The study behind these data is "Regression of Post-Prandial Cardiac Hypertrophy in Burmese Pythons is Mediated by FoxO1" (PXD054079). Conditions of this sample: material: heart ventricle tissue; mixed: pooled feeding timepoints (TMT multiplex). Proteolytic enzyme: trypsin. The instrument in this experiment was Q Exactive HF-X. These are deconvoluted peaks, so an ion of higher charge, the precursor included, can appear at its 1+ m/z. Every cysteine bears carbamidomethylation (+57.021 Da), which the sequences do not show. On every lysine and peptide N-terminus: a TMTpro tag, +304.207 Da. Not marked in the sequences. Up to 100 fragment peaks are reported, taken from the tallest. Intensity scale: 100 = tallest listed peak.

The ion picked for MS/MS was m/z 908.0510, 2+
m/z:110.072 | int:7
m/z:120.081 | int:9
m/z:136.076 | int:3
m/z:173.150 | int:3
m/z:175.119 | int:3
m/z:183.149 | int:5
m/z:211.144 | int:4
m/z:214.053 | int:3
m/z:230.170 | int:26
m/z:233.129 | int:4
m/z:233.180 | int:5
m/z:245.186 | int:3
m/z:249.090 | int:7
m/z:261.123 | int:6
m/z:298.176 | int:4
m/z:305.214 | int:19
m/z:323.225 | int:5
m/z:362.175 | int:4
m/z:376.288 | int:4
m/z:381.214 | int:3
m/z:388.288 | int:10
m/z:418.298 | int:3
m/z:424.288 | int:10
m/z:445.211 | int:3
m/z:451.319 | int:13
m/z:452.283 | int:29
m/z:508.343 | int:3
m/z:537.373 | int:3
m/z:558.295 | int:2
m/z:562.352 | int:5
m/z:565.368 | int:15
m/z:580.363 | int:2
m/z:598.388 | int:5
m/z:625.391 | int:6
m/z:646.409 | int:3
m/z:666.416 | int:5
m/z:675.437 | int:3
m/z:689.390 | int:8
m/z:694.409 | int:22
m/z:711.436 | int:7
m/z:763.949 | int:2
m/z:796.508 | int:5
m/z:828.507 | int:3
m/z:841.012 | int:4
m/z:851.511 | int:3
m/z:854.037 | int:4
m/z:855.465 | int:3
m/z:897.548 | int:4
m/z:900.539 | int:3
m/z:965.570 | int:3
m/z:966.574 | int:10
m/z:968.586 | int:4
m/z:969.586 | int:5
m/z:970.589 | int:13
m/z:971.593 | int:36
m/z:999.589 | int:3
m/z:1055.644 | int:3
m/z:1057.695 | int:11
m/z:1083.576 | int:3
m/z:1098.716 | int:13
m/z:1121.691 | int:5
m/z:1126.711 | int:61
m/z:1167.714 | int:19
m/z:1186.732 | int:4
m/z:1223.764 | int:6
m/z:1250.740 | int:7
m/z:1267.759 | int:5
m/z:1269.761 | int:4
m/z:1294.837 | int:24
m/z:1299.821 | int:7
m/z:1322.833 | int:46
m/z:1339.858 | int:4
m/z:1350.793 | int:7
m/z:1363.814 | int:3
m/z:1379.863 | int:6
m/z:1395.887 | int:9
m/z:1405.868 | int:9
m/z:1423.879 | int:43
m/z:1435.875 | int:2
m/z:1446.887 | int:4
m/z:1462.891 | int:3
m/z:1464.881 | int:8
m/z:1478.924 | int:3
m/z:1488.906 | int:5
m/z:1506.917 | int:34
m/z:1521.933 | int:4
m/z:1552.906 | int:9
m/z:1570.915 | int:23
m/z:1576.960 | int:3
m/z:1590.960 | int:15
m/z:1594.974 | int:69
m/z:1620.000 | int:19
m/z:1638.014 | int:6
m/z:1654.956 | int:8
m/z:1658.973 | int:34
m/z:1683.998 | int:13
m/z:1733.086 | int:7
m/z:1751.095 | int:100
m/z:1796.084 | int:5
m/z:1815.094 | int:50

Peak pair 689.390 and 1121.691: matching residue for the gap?
Difference 432.301, in line with lysine (K) with a TMTpro tag (residue mass 432.302).

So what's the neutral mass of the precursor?
In daltons, 1814.087, from (m/z − 1.00728) × 2.

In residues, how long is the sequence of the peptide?
Peptide length = 10 residues.

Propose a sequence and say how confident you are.
* FLEKPVTM[Oxidation]LL	99%

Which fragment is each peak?
120.08 imm(F), 245.19 y2+, 298.18 internal PVT, 305.21 tag ion, 362.18 internal TM[Oxidation]L, 424.29 a1+, 445.21 internal PVTM[Oxidation], 452.28 b1+, 537.37 a2+, 558.30 internal PVTM[Oxidation]L, 565.37 b2+, 625.39 y6-CH4SO+, 666.42 a3+, 675.44 internal LEK, 689.39 y6+, 694.41 b3+, 1057.70 y7-CH4SO+, 1098.72 a4+, 1121.69 y7+, 1126.71 b4+, 1186.73 y8-CH4SO+, 1223.76 b5+, 1250.74 y8+, 1294.84 a6+, 1299.82 y9-CH4SO+, 1322.83 b6+, 1363.81 y9+, 1395.89 a7+, 1405.87 b7-H2O+, 1423.88 b7+, 1506.92 b8-CH4SO+, 1552.91 b8-H2O+, 1570.92 b8+, 1620.00 b9-CH4SO+, 1684.00 b9+, 1815.09 p+

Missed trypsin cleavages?
None were missed.